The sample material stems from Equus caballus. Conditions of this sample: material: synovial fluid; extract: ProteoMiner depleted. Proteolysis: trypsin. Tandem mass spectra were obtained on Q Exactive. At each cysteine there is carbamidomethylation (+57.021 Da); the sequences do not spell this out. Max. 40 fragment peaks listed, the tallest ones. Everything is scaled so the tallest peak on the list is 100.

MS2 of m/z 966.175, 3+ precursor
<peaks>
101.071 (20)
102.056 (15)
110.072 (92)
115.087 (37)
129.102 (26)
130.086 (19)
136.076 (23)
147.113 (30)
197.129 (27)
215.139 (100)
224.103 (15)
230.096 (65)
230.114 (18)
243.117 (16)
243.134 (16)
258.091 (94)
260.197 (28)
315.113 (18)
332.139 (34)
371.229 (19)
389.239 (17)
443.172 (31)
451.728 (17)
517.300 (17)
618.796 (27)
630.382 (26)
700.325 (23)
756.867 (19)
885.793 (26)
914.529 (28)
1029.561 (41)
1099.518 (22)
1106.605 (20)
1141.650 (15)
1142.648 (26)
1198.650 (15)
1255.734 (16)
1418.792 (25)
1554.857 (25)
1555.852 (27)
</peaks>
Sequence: ELPCGQTQTVQVHYILN(deam)GQVLQELK
Estimated probability: 99%
Mods: deamidation on N17
Calculated mass: 2895.4800 Da
Intensity explained: 73%
Bonds covered: 13 of 24
Protein match: Alpha-2-macroglobulin (A2M, F6RI47)
Observed mass: 2895.503 Da
Order not shown by the fragments: E1-L2, P3-Q6, T7-V12, G18-V20
Ions assigned: 147.113 y1, 260.197 y2, 389.239 y3, 517.300 y4, 630.382 y5, 914.529 y8, 1029.561 y9, 1142.648 y10, 1255.734 y11, 1418.792 y12, 1555.852 y13, 1106.605 y19++, 243.134 b2, 129.102 y1-H2O, 130.086 y1-NH3, 371.229 y3-H2O, 102.056 a1, 215.139 a2, 230.096 internal-PC-CO, 230.114 internal-QT, 258.091 internal-PC, 315.113 internal-PCG, 443.172 internal-PCGQ, 101.071 immonium Q, 110.072 immonium H, 136.076 immonium Y